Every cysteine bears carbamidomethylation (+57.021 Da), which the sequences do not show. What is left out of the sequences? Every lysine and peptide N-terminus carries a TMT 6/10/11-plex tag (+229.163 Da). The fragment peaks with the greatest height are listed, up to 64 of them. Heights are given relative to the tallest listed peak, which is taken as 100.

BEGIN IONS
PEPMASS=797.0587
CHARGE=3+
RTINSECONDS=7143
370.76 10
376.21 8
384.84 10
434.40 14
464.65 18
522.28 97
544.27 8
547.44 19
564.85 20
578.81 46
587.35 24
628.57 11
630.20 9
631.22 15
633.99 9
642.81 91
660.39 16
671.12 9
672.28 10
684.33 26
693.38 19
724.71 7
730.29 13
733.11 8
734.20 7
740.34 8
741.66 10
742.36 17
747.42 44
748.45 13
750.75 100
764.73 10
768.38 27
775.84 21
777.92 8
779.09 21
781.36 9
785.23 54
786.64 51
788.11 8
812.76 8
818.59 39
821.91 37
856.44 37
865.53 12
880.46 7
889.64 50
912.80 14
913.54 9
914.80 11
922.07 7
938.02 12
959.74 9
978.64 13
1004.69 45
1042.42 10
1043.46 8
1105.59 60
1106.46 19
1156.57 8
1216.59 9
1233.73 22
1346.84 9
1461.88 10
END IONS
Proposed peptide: AGWSHCDLQTDAASLLQMR [99%]
Calculated monoisotopic mass: 2388.1517 Da
Error: +1.1 ppm
Share of listed intensity explained: 70%
Backbone bonds with an ion: 15 of 18
Protein match: Intraflagellar transport protein 80 (PAPYR_3950, A0ABQ8UN38)
Precursor neutral mass: 2388.154 Da
Stretches of unproven order: A1-W3, M18-R19
Fragment annotation:
384.84	b5²⁺
434.40	y3
522.28	b7²⁺
544.27	b3
547.44	y4
578.81	b8²⁺
587.35	y15³⁺
633.99	b9-H2O²⁺
642.81	b9²⁺
660.39	y5
693.38	b10²⁺
747.42	y6
748.45	y6 M+1
750.75	b11²⁺
768.38	b5
786.64	b12²⁺
818.59	y7
821.91	b13²⁺
856.44	b14-H2O²⁺
865.53	b14²⁺
889.64	y8
922.07	b15²⁺
978.64	b16²⁺
1004.69	y9
1042.42	b17²⁺
1105.59	y10
1106.46	y10 M+1
1156.57	b8
1233.73	y11
1346.84	y12
1461.88	y13

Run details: The origin of the sample is Paratrimastix pyriformis. Sample details: material: cells; tmt channels: differential centrifugation subcellular fractions (LOPIT). Proteins were digested with trypsin. Acquisition details: instrument Orbitrap Fusion, fragmentation CID. Fragments were measured at unit resolution, so match them within 0.5 m/z.